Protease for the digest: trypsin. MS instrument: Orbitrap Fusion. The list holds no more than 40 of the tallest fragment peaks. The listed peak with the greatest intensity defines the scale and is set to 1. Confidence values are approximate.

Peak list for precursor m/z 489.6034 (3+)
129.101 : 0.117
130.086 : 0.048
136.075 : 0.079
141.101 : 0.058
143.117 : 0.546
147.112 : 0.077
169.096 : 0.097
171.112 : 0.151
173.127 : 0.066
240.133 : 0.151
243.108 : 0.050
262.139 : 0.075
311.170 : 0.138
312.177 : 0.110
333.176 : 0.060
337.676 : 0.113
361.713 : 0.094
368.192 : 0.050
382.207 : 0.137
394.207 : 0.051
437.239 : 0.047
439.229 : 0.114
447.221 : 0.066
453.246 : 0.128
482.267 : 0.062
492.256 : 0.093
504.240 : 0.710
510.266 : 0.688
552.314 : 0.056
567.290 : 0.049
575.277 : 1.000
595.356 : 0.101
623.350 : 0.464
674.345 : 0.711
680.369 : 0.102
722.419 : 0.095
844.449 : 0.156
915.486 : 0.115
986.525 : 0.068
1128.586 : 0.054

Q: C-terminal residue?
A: Lysine, symbol K.

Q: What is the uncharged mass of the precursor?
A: It comes to 1465.788 Da, via (m/z − 1.00728) × 3.

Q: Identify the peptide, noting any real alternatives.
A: GIPAAAAAGIVAGNADK, 0.99

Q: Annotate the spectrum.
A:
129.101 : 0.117 y1-H2O
130.086 : 0.048 y1-NH3
136.075 : 0.079 unknown
141.101 : 0.058 PA-CO internal
143.117 : 0.546 a2
147.112 : 0.077 y1
169.096 : 0.097 PA internal
171.112 : 0.151 b2
173.127 : 0.066 unknown
240.133 : 0.151 PAA internal
243.108 : 0.050 AGN internal
262.139 : 0.075 y2
311.170 : 0.138 PAAA internal
312.177 : 0.110 unknown
333.176 : 0.060 y3
337.676 : 0.113 y7 2+
361.713 : 0.094 unknown
368.192 : 0.050 unknown
382.207 : 0.137 PAAAA internal
394.207 : 0.051 unknown
437.239 : 0.047 unknown
439.229 : 0.114 unknown
447.221 : 0.066 y4
453.246 : 0.128 PAAAAA internal
482.267 : 0.062 unknown
492.256 : 0.093 unknown
504.240 : 0.710 y5
510.266 : 0.688 unknown
552.314 : 0.056 b7
567.290 : 0.049 unknown
575.277 : 1.000 y6
595.356 : 0.101 a8
623.350 : 0.464 b8
674.345 : 0.711 y7
680.369 : 0.102 b9
722.419 : 0.095 unknown
844.449 : 0.156 y9
915.486 : 0.115 y10
986.525 : 0.068 y11
1128.586 : 0.054 unknown